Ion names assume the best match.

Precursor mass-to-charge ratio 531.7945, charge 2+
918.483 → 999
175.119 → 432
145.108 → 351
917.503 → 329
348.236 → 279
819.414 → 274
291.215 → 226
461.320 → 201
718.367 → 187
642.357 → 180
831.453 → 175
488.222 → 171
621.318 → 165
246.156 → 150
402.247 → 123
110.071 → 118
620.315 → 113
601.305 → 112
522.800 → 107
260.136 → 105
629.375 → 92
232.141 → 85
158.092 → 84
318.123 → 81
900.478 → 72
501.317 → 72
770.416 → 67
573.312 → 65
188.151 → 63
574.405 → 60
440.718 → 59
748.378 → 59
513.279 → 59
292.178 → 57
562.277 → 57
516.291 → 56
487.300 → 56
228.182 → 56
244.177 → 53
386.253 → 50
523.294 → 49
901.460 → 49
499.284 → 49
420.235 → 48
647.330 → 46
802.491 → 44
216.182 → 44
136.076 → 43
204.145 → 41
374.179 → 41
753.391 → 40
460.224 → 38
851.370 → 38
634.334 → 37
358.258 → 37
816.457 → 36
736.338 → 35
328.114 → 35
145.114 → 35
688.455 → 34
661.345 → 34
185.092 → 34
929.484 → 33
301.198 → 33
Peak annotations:
mz,ion
175.119,y(1)
145.108,tag ion
718.367,y(6)
831.453,y(7)
402.247,b(3)
629.375,b(5)
232.141,b(1)
158.092,y(1)-NH3
318.123,y(2)-NH3
501.317,b(4)
562.277,y(4)
204.145,a(1)
661.345,y(5)
Candidate: [+144.1021]-SLGVQVC[+57.0215]R
Confidence: almost certain
Mods: an iTRAQ 4-plex tag on the N-terminus and carbamidomethylation on C7
Formula: C41[13C]3H79N14[15N]O13S
Calculated monoisotopic mass: 1061.5773 Da
Precursor error: -2.7 ppm
Intensity explained: 26%
Cleavages seen: 6 of 7
Source protein: FAD synthase (Flad1, Q8R123)
Order not fixed by the main ion series: V6-C7

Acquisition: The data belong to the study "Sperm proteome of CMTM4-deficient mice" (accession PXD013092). Sample from Mus musculus. Protease for the digest: trypsin. Acquired on Q Exactive.